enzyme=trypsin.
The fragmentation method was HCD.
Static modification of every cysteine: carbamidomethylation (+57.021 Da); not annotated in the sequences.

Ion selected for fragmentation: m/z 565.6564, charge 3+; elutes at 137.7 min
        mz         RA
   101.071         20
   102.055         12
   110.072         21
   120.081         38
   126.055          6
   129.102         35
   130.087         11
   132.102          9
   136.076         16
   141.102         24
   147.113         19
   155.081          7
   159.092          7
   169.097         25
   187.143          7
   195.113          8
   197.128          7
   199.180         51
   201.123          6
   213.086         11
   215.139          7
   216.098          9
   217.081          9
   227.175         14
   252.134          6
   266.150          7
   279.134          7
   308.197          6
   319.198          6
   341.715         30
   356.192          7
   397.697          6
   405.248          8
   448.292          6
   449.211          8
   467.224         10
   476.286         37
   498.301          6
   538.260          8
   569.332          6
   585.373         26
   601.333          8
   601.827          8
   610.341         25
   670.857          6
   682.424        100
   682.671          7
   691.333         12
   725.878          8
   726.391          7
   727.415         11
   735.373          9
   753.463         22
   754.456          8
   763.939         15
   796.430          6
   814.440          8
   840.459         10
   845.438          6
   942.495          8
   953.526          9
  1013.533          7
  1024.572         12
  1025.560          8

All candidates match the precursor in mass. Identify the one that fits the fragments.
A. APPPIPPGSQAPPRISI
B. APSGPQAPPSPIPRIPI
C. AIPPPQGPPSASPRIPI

Selected: A, APPPIPPGSQAPPRISI. Matched b and y ions stand at 15 for A, 4 for B and 8 for C.

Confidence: confident
Explained peaks:
- Imm-Q, 101.071
- y1, 132.102
- a2, 141.102
- internal-PG, 155.081
- b2, 169.097
- internal-PP, 195.113
- y2-18, 201.123
- internal-SQ, 216.098
- internal-PPG, 252.134
- b3, 266.150
- internal-PPI, 308.197
- y6^2, 341.715
- internal-PPPI, 405.248
- a5, 448.292
- internal-PPGSQ, 467.224
- b5, 476.286
- internal-PPGSQA, 538.260
- y5, 585.373
- y12-18^2, 601.333
- y12-17^2, 601.827
- y12^2, 610.341
- y6, 682.424
- b8, 727.415
- y7, 753.463
- y15^2, 763.939
- b9-18, 796.430
- b9, 814.440
- b10, 942.495
- b11, 1013.533
- y10, 1025.560